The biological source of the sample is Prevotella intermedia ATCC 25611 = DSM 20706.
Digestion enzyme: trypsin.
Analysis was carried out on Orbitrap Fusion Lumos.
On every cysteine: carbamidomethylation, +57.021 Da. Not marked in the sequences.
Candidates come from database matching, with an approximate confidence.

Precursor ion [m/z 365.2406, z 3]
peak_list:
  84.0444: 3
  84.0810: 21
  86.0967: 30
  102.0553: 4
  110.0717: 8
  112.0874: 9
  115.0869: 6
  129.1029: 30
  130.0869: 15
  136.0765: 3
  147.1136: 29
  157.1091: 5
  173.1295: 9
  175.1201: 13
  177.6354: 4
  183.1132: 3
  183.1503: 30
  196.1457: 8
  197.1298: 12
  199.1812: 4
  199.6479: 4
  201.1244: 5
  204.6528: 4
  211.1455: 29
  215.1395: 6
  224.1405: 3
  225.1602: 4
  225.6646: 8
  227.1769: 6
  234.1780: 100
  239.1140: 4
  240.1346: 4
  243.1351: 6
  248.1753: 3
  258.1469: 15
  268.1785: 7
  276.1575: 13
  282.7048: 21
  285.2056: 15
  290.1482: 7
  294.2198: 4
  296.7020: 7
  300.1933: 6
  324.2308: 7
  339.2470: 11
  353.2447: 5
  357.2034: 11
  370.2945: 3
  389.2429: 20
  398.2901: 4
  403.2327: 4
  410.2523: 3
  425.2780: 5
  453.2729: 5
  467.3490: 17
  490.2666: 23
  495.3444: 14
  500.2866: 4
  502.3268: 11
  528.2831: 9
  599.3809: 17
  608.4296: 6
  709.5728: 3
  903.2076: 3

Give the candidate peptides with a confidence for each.
- RKPLPILEK - very strong, 99%

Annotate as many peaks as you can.
86.0967 [imm. L/I] | 129.1029 [y1-18] | 147.1136 [y1] | 84.0810 [imm. K-17] | 389.2429 [y3] | 467.3490 [a4] | 599.3809 [y5] | 258.1469 [y2-18] | 130.0869 [y1-17] | 285.2056 [b2] | 495.3444 [b4] | 276.1575 [y2] | 502.3268 [y4] | 112.0874 [imm. R-17] | 296.7020 [b5(2+)] | 324.2308 [LPI internal] | 268.1785 [b2-17] | 300.1933 [y5(2+)] | 353.2447 [b6(2+)] | 453.2729 [PILE internal] | 102.0553 [imm. E] | 248.1753 [b4(2+)] | 84.0444 [imm. E-18]

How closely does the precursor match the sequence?
Theoretical m/z = 365.2412, thus error = -1.8 ppm.